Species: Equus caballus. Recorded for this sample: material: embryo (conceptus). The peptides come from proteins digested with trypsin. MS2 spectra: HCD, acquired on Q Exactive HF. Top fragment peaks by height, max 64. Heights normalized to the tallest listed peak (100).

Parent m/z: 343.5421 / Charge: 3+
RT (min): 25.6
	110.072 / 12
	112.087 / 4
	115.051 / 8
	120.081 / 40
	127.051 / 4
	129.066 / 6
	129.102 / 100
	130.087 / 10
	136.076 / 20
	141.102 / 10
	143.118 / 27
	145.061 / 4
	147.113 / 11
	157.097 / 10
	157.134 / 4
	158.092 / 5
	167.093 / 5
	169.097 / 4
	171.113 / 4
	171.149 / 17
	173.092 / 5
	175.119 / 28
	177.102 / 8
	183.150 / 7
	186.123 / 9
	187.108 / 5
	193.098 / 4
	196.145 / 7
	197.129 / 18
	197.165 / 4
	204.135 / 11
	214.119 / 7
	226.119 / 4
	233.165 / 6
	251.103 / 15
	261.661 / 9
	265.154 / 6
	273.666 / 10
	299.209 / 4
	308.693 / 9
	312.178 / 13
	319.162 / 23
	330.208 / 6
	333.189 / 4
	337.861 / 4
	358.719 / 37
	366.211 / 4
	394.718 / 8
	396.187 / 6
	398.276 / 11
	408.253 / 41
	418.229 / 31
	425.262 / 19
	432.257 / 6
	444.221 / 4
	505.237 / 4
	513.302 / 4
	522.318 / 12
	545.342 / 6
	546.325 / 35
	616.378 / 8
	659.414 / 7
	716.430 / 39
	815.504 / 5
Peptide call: GGVVGIKVD(cam)K, probability 70%
Fragment ions: y1 147.113, y2 319.162, y3 418.229, y4 546.325, y4++ 273.666, y5 659.414, y5++ 330.208, y6 716.430, y6++ 358.719, y7 815.504, y7++ 408.253, b2 115.051, b3 214.119, y1-H2O 129.102, y1-NH3 130.087, y4-NH3++ 265.154, a3 186.123, internal-GIK 299.209, internal-VGIK 398.276, internal-IKVD(cam) 513.302